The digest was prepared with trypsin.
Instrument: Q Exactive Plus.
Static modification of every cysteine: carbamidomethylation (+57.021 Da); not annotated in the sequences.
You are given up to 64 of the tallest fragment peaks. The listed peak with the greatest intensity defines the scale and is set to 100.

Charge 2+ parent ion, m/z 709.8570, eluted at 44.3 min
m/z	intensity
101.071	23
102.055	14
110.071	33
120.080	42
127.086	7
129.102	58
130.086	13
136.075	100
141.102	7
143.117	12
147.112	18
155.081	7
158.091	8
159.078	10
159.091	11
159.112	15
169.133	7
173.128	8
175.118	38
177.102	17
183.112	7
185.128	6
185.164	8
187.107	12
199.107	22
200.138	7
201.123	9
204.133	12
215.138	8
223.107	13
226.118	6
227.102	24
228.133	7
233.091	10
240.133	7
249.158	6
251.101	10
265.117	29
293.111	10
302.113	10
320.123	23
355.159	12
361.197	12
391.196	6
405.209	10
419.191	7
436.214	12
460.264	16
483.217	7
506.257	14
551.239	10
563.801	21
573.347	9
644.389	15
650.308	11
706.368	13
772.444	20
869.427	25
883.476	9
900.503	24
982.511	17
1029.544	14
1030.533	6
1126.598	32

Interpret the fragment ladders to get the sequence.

With a charge of 2+, the precursor at m/z 709.8570 amounts to 1417.699 Da as a neutral molecule.

y series, C-terminal end first, starting from the mass of water plus a proton (19.018):
y1 175.118: +156.100 = R
y2 361.197: +186.079 = W
y3 460.264: +99.067 = V
y4 573.347: +113.083 = L/I
y5 644.389: +71.042 = A
y6 772.444: +128.055 = Q
y7 900.503: +128.059 = Q
y8 1029.544: +129.041 = E
y9 1126.598: +97.054 = P
What is left from the last y ion to MH+: 292.11 = possibly E + Y

From these steps alone: <292.11>PEQQALVWR. L = Leu or Ile.

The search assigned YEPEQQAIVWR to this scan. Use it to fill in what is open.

YE accounts for the 292.11 gap (calc. 292.106).
The whole peptide comes to 1417.699 Da, against 1417.699 measured.

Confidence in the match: very high
Matched peaks: 101.07 -> imm. Q, 102.06 -> imm. E, 136.08 -> imm. Y, 158.09 -> y1-NH3, 159.09 -> imm. W, 175.12 -> y1, 265.12 -> a2, 293.11 -> b2, 355.16 -> internal PEQ, 361.20 -> y2, 460.26 -> y3, 483.22 -> internal PEQQ, 563.80 -> y9^2+, 573.35 -> y4, 644.39 -> y5, 772.44 -> y6, 883.48 -> y7-NH3, 900.50 -> y7, 1029.54 -> y8, 1126.60 -> y9